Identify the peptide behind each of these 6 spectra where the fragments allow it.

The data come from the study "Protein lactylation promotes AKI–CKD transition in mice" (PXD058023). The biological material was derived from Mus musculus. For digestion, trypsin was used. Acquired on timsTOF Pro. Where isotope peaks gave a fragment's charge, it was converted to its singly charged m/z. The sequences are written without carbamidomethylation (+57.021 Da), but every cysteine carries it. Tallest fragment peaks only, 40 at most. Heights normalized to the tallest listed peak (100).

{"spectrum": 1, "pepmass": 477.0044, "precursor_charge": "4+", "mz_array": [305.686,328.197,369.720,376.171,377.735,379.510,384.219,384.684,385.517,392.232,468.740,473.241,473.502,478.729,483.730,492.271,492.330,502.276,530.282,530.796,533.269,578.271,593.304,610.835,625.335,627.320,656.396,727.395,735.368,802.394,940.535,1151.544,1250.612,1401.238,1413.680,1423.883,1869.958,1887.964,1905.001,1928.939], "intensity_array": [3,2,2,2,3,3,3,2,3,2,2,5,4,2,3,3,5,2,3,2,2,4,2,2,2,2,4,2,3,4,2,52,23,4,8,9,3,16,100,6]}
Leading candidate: KLHIYVWYCQNKPR (good, 90%)
Theoretical neutral mass: 1903.9879 Da; Explained intensity: 65%; Order taken from the database: K1-I4, C9-R14
Assignments: 328.197 -> b5++, 377.735 -> b6++, 492.330 -> b4, 625.335 -> y5-NH3, 802.394 -> y6, 940.535 -> b7, 1151.544 -> y8, 1250.612 -> y9, 1413.680 -> y10, 1905.001 -> precursor

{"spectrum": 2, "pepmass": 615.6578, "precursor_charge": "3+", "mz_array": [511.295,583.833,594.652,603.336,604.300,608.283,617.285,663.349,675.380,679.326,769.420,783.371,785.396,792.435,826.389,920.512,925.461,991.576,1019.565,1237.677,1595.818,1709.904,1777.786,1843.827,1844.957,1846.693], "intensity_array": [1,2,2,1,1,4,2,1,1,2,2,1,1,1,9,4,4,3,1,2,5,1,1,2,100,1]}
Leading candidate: HLHSKGFLVFAGCLMK (good, 90%)
Theoretical neutral mass: 1843.9590 Da; Explained intensity: 84%; Order taken from the database: H1-K5, G6-L8, G12-K16
Assignments: 583.833 -> b10++, 603.336 -> b5, 608.283 -> y5, 679.326 -> y6, 826.389 -> y7, 920.512 -> b8, 925.461 -> y8, 991.576 -> a9, 1019.565 -> b9, 1237.677 -> b11, 1844.957 -> precursor

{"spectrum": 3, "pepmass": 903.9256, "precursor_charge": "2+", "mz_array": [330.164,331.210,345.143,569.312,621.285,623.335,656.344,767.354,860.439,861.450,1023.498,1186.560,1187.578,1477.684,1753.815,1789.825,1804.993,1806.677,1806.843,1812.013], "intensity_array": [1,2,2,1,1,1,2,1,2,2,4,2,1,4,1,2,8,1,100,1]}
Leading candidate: SEIYQYYGFSHTVGR (good, 90%)
Theoretical neutral mass: 1805.8373 Da; Explained intensity: 86%; Order taken from the database: S1-I3, Y4-Q5, G8-F9, H11-T12, V13-R15
Assignments: 330.164 -> b3, 331.210 -> y3, 569.312 -> y5, 621.285 -> b5, 656.344 -> y6, 860.439 -> y8, 1023.498 -> y9, 1186.560 -> y10, 1477.684 -> y12, 1806.843 -> precursor

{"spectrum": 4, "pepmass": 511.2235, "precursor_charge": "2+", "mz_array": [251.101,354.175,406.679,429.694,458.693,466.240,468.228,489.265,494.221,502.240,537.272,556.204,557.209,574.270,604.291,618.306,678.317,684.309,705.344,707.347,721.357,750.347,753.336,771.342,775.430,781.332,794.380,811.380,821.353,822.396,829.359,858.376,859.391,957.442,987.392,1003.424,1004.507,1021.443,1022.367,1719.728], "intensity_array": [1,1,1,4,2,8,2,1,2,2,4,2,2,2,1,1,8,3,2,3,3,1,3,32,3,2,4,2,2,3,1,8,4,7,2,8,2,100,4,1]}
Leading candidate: YSSM[+15.9949]ASGFR (firm, 99%)
Theoretical neutral mass: 1020.4335 Da; Explained intensity: 29%; Order taken from the database: S6-R9
Assignments: 251.101 -> b2, 429.694 -> y8++, 466.240 -> y4, 537.272 -> y5, 556.204 -> b5, 684.309 -> y6, 707.347 -> y7-CH4SO, 753.336 -> y7-H2O, 771.342 -> y7, 794.380 -> y8-CH4SO, 858.376 -> y8

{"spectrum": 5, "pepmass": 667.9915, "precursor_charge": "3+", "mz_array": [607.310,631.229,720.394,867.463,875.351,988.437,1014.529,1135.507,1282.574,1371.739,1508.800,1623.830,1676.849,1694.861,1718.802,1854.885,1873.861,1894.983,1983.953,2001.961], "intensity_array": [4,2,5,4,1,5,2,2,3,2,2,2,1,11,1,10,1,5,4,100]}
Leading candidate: FCADHPFLFFIWHHK (firm, 99%)
Theoretical neutral mass: 2000.9508 Da; Explained intensity: 94%; Order taken from the database: P6-F7, W12-H13, H14-K15
Assignments: 607.310 -> y4, 631.229 -> b5, 720.394 -> y5, 867.463 -> y6, 875.351 -> b7, 988.437 -> b8, 1014.529 -> y7, 1135.507 -> b9, 1282.574 -> b10, 1371.739 -> y10, 1508.800 -> y11, 1623.830 -> y12, 1676.849 -> y13-H2O, 1694.861 -> y13, 1718.802 -> b13, 1854.885 -> y14, 2001.961 -> precursor

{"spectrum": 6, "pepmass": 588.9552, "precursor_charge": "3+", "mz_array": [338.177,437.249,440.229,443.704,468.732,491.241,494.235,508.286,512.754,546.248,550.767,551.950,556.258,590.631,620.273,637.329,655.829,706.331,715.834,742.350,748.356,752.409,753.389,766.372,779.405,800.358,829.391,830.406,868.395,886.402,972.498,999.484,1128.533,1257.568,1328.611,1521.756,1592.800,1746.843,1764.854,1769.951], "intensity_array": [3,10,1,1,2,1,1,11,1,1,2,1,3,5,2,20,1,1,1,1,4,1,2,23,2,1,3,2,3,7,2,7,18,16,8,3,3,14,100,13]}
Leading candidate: DRENGTRGLNLGFCR (tentative, 60%)
Assignments: 440.229 -> y7++, 443.704 -> b8++, 468.732 -> y8++, 491.241 -> b9-H2O++, 766.372 -> y6, 829.391 -> b7, 868.395 -> b8-H2O, 886.402 -> b8, 999.484 -> b9